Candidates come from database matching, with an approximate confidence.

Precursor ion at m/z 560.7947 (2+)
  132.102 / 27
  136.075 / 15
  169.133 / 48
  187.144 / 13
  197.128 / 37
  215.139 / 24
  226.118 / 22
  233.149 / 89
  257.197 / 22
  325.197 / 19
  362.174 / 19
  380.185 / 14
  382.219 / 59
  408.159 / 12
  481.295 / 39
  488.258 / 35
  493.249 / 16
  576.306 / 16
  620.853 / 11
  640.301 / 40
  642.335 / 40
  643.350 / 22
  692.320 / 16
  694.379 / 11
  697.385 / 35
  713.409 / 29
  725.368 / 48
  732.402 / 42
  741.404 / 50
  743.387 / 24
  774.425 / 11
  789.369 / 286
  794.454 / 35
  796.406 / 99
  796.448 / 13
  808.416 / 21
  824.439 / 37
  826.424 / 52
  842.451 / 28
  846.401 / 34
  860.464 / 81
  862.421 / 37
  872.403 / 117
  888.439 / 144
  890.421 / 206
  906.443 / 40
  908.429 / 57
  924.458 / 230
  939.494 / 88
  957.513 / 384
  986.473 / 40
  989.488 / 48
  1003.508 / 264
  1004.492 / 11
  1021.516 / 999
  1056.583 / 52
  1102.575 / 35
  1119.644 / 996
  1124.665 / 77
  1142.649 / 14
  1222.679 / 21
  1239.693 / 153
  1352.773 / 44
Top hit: VPQRPYM[Oxidation]TL (99%)
Precursor error: +0.2 ppm; Share of listed intensity explained: 56%; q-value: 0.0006; Protein's organism: Homo sapiens; Observed mass: 1119.575 Da
Assignments: 1021.516 -> y8 | 957.513 -> y8-CH4SO | 789.369 -> internal PQRPYM[Oxidation] | 1003.508 -> y8-H2O | 924.458 -> y7 | 888.439 -> b7 | 796.406 -> y6 | 233.149 -> y2 | 860.464 -> y7-CH4SO | 382.219 -> internal PQR | 741.404 -> b6 | 169.133 -> a2 | 989.488 -> b8 | 732.402 -> y6-CH4SO | 642.335 -> internal PQRPY | 640.301 -> y5 | 906.443 -> y7-H2O | 824.439 -> b7-CH4SO | 197.128 -> b2 | 713.409 -> a6 | 132.102 -> y1 | 215.139 -> y2-H2O | 362.174 -> y3-H2O | 576.306 -> y5-CH4SO | 136.075 -> imm(Y) | 380.185 -> y3 | 408.159 -> internal PYM[Oxidation] | 1004.492 -> y8-NH3

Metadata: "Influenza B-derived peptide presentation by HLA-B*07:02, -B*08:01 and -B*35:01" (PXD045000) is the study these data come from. The sample material stems from Homo sapiens. Experimental condition: strain: C1R.B*07:02; material: B-lymphoblastoid cells; genotype: transfected with HLA-B*07:02; treatment: uninfected; extract: HLA class I peptides immunopurified with W6/32 antibody; fraction: pool 8. The samples were not digested with a protease. Instrument of acquisition: Q Exactive.